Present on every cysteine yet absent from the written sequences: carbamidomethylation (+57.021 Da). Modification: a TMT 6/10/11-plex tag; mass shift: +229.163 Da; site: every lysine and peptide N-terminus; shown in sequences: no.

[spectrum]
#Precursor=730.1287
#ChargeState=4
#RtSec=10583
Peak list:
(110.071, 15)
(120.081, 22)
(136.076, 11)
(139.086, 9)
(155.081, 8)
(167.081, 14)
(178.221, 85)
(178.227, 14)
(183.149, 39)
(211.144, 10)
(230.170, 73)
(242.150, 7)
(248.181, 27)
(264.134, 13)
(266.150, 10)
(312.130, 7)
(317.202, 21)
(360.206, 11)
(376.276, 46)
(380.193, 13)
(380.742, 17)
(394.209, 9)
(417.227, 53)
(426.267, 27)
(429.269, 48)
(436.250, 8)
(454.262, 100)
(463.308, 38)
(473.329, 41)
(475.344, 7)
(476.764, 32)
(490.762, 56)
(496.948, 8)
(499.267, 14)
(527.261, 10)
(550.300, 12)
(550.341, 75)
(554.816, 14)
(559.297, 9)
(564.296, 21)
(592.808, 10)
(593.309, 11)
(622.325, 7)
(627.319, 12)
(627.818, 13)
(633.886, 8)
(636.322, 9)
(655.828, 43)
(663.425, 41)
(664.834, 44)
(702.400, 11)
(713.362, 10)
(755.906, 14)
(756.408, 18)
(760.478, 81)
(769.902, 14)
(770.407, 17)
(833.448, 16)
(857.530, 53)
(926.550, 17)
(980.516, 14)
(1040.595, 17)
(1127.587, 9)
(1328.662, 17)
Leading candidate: SHPPANFFGSGPILQNS(ph)PPLSSK
ID confidence: 0.99
Modified residues: phosphorylation on S17
Chemical formula: C124[13C]8H204N31[15N]2O39P
Mass error: -2.9 ppm
Bonds covered: 17 of 22
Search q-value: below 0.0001
Neutral mass: 2916.486 Da
Peak labels: b(2) at 454.262, y(5) at 760.478, y(3) at 550.341, whole tag at 230.170, b(7) 2+ at 490.762, y(6) at 857.530, b(6) 2+ at 417.227, y(6) 2+ at 429.269, y(1) at 376.276, b(11) 2+ at 664.834, b(11)-H2O 2+ at 655.828, y(4) at 663.425, int. PI-CO at 183.149, y(2) at 463.308, a(2) at 426.267, imm. F at 120.081, b(8) 2+ at 564.296, b(1) at 317.202, y(8)-H3PO4 at 1040.595, y(7)-H3PO4 at 926.550, b(13) 2+ M+1 at 770.407, y(5) 2+ at 380.742, b(11) at 1328.662, b(6) at 833.448, imm. H at 110.071, b(13) 2+ at 769.902, b(7) at 980.516, b(10)-H2O 2+ M+1 at 627.818, int. PPAN at 380.193, b(10)-H2O 2+ at 627.319, b(9) 2+ M+1 at 593.309, b(5) 2+ at 360.206, int. PPA at 266.150, b(12) 2+ at 713.362, b(9) 2+ at 592.808, int. PI at 211.144, int. PPANF at 527.261, b(10) 2+ at 636.322, b(8) at 1127.587, int. GP at 155.081, b(2)-H2O at 436.250, int. LQ at 242.150

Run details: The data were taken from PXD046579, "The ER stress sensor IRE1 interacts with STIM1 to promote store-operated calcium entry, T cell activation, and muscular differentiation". This sample is of Mus musculus origin. Digestion of the proteins employed trypsin. Fragmentation by HCD; spectra measured on Orbitrap Fusion Lumos.